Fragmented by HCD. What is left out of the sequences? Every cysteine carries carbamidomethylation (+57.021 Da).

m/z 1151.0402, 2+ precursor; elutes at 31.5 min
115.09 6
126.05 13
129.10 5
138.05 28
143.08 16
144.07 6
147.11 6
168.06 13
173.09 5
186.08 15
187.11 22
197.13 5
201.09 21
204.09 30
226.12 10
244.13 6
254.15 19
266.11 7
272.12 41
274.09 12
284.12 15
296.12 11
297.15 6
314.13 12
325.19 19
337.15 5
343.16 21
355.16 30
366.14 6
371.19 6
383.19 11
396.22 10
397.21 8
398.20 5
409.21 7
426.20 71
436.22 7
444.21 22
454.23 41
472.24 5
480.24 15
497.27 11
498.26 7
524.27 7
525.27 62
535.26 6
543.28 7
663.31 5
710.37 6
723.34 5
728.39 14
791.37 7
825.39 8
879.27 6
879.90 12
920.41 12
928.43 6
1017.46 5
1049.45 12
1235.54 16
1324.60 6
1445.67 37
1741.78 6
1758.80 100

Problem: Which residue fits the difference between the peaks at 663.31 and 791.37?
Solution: The gap amounts to 128.06; the matching residue is glutamine (Q) at residue mass 128.06.

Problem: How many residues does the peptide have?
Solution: Residue count: 20.

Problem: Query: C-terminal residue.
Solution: Residue: lysine (K).

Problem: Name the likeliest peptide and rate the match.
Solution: AAEATVPSEPIWEEQQCEVK (99%)

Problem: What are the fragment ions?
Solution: {"147.11": "y1", "535.26": "y4", "663.31": "y5", "791.37": "y6", "920.41": "y7", "1049.45": "y8", "1235.54": "y9", "1445.67": "y11", "723.34": "y11^2+", "1758.80": "y14", "879.90": "y14^2+", "143.08": "b2", "272.12": "b3", "343.16": "b4", "444.21": "b5", "543.28": "b6", "129.10": "y1-H2O", "1741.78": "y14-NH3", "426.20": "b5-H2O", "525.27": "b6-H2O", "115.09": "a2", "244.13": "a3", "173.09": "int(AT)", "197.13": "int(VP)", "201.09": "int(AE)", "296.12": "int(PSE-H2O)", "314.13": "int(PSE)", "524.27": "int(PSEPI)"}

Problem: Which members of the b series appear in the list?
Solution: b2, b3, b4, b5 and b6.

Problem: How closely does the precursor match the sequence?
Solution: The calculated m/z equals 1151.0388; accordingly, the error equals +1.2 ppm.